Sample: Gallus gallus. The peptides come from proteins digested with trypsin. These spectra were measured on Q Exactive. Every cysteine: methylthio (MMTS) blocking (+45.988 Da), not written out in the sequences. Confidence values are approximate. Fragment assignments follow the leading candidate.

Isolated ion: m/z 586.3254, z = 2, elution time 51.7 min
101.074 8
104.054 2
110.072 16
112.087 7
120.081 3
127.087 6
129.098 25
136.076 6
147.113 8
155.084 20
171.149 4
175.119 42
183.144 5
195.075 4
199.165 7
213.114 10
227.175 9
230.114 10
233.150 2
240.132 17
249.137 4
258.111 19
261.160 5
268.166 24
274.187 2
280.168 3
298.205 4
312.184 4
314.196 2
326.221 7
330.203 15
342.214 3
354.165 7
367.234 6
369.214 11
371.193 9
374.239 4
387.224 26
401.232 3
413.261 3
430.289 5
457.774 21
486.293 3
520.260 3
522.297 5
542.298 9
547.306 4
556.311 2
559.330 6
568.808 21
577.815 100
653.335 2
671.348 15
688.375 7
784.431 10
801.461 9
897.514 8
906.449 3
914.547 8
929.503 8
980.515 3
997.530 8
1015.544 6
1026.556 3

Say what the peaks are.
y1 = 175.119, y3 = 430.289, y4 = 559.330, y4^2 = 280.168, y5 = 688.375, y6 = 801.461, y6^2 = 401.232, y7 = 914.547, y7^2 = 457.774, y8^2 = 522.297, b2 = 258.111, b3 = 371.193, b8 = 997.530, y2-NH3 = 314.196, y3-NH3 = 413.261, y4-NH3 = 542.298, y5-NH3 = 671.348, y6-NH3 = 784.431, y7-NH3 = 897.514, y8-NH3 = 1026.556, b3-NH3 = 354.165, b8-NH3 = 980.515, a2 = 230.114, precursor-NH3^2 = 577.815, internal-LL = 227.175, immonium R-NH3 = 112.087

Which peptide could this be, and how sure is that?
QELLEEVRR
Confidence: 99%

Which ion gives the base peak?
The ion precursor-NH3^2 gives the peak at m/z 577.815; it corresponds to the whole peptide after loss of ammonia.

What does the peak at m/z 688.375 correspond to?
At m/z 688.375 the ion is y5, which denotes the last 5 residues (EEVRR), charge 1+.